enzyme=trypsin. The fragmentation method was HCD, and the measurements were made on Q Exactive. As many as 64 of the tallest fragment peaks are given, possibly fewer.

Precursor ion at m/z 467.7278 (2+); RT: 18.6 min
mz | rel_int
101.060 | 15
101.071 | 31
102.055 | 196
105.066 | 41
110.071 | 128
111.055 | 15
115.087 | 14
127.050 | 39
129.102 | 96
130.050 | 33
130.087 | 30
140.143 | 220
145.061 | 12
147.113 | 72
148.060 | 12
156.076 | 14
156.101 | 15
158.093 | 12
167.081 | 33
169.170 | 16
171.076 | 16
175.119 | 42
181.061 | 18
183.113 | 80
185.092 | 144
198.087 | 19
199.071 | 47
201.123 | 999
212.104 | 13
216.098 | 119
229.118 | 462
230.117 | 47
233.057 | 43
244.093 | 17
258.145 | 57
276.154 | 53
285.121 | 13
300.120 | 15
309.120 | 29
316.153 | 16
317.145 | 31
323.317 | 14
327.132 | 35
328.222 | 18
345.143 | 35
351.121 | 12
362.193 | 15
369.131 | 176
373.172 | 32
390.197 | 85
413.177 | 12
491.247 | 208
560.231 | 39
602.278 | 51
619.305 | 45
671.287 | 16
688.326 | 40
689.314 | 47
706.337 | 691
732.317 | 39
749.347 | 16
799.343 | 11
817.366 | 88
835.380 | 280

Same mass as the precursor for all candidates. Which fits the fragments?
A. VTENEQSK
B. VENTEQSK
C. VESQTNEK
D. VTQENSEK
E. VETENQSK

Option C. Ion types: b and y; matched: 4 for A, 5 for B, 9 for C, 4 for D and 4 for E.

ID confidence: very strong
What each peak is: 147.113 y1, 276.154 y2, 390.197 y3, 491.247 y4, 619.305 y5, 706.337 y6, 835.380 y7, 229.118 b2, 316.153 b3, 129.102 y1-H2O, 130.087 y1-NH3, 258.145 y2-H2O, 373.172 y3-NH3, 602.278 y5-NH3, 688.326 y6-H2O, 689.314 y6-NH3, 817.366 y7-H2O, 201.123 a2, 198.087 internal SQ-H2O, 216.098 internal SQ, 244.093 internal NE, 317.145 internal SQT, 327.132 internal ESQ-H2O, 345.143 internal ESQ, 101.071 imm Q, 102.055 imm E